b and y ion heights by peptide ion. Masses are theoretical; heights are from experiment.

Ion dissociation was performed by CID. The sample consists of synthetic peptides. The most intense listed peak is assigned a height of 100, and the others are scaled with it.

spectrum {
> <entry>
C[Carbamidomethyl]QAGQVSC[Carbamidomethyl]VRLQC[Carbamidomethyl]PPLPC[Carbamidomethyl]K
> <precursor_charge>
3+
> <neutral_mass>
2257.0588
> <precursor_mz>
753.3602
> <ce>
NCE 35
# MZ Abundance ion
259.144 1 y4(2+)
289.096 19 b2
307.143 3 y2
356.197 3 y6(2+)
360.134 16 b3
404.196 31 y3
417.155 4 b4
436.212 2 y7(2+)
500.241 1 y8(2+)
517.280 3 y4
545.214 9 b5
573.761 5 b10(2+)
614.333 4 y5
630.303 4 b11(2+)
634.834 20 y10(2+)
644.282 9 b6
684.368 18 y11(2+)
694.332 7 b12(2+)
711.386 31 y6
764.383 16 y12(2+)
774.347 8 b13(2+)
807.899 100 y13(2+)
857.433 86 y14(2+)
871.400 10 b15(2+)
871.416 10 y7
891.345 2 b8
927.942 24 b16(2+)
976.469 5 b17(2+)
990.413 4 b9
999.475 4 y8
1056.484 4 b18(2+)
1112.559 5 y9
1146.514 1 b10
1259.598 5 b11
1268.660 1 y10
1387.657 1 b12
1547.688 1 b13
1614.791 1 y13
1841.918 1 y15
}

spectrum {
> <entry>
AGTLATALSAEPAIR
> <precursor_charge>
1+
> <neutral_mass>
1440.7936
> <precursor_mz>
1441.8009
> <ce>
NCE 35
# MZ Abundance ion
414.235 1 b5
456.293 100 y4
515.282 1 b6
585.336 4 y5
586.320 4 b7
656.373 9 y6
699.404 5 b8
743.405 12 y7
786.436 3 b9
856.489 12 y8
857.473 3 b10
927.526 16 y9
986.515 10 b11
1028.573 9 y10
1083.568 1 b12
1099.611 15 y11
1154.605 2 b13
1212.695 15 y12
1267.689 5 b14
1313.742 18 y13
1370.764 4 y14
}

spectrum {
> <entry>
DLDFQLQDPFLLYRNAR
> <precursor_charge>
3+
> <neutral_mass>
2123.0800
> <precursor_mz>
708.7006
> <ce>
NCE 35
# MZ Abundance ion
229.118 6 b2
246.156 1 y2
340.185 3 y5(2+)
344.145 18 b3
360.199 1 y3
396.727 2 y6(2+)
453.269 1 y7(2+)
491.214 14 b4
516.300 1 y4
575.330 15 y9(2+)
619.272 40 b5
632.844 57 y10(2+)
679.363 1 y5
696.873 94 y11(2+)
732.356 21 b6
753.415 100 y12(2+)
792.448 1 y6
817.444 62 y13(2+)
860.415 6 b7
882.951 2 b14(2+)
890.978 45 y14(2+)
905.532 1 y7
939.973 11 b15(2+)
948.492 55 y15(2+)
975.442 4 b8
975.491 4 b16(2+)
1005.034 2 y16(2+)
1149.653 1 y9
1445.731 1 b12
}

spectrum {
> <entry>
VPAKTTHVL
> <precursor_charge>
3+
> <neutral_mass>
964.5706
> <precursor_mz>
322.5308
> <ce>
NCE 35
# MZ Abundance ion
132.102 1 y1
197.128 1 b2
198.634 1 b4(2+)
231.170 1 y2
235.142 1 y4(2+)
249.158 1 b5(2+)
268.166 1 b3
285.666 1 y5(2+)
299.682 1 b6(2+)
349.713 1 y6(2+)
368.211 5 b7(2+)
368.229 5 y3
385.232 9 y7(2+)
396.261 1 b4
417.745 4 b8(2+)
433.758 100 y8(2+)
469.277 1 y4
497.308 1 b5
570.325 1 y5
598.356 1 b6
698.420 1 y6
735.415 1 b7
769.457 1 y7
}

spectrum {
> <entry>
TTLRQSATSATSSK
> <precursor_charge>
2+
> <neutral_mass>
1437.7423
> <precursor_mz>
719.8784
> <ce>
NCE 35
# MZ Abundance ion
234.145 23 y2
316.187 2 b3
321.177 52 y3
341.174 1 y7(2+)
376.693 1 y8(2+)
379.711 3 b7(2+)
420.209 2 y9(2+)
422.225 50 y4
430.235 3 b8(2+)
472.288 26 b4
473.751 12 b9(2+)
484.238 5 y10(2+)
493.262 20 y5
509.270 11 b10(2+)
559.794 19 b11(2+)
562.289 24 y11(2+)
580.294 71 y6
600.346 23 b5
618.831 29 y12(2+)
646.826 22 b13(2+)
669.355 24 y13(2+)
681.341 42 y7
752.378 22 y8
758.416 47 b7
839.411 28 y9
859.463 55 b8
946.495 35 b9
967.469 28 y10
1017.532 100 b10
1118.580 94 b11
1123.570 6 y11
1205.612 59 b12
1292.644 57 b13
1337.702 1 y13
}